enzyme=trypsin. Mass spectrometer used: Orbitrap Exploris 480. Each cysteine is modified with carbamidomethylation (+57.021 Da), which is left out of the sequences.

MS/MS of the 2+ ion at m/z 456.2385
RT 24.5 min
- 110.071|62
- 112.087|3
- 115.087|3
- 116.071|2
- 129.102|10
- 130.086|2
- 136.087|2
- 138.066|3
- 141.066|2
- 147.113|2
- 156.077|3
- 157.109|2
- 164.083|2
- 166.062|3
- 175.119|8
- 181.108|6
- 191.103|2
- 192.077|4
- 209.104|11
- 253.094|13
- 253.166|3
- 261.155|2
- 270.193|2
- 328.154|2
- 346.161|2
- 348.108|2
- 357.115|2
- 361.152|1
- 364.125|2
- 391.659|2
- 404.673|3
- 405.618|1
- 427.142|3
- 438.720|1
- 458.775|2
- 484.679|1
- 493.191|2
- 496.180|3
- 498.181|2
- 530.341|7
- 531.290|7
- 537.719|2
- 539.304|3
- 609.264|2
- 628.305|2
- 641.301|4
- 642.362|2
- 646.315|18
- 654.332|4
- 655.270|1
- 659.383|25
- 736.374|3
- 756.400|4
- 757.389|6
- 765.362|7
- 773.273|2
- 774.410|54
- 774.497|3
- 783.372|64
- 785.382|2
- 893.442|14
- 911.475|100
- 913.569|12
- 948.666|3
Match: HDENIRK
Estimated probability: 99%
PTMs: none
Elemental formula: C37H62N14O13
Error: +0.4 ppm
Explained intensity: 57%
Bond coverage: 6 of 6
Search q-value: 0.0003
Neutral mass: 910.462 Da
Identified fragments: 147.11 y1, 530.34 y4, 659.38 y5, 774.41 y6, 253.09 b2, 496.18 b4, 609.26 b5, 765.36 b6, 129.10 y1-H2O, 130.09 y1-NH3, 642.36 y5-NH3, 756.40 y6-H2O, 757.39 y6-NH3, 364.13 b3-H2O, 911.48 p, 110.07 immonium H, 112.09 immonium R-NH3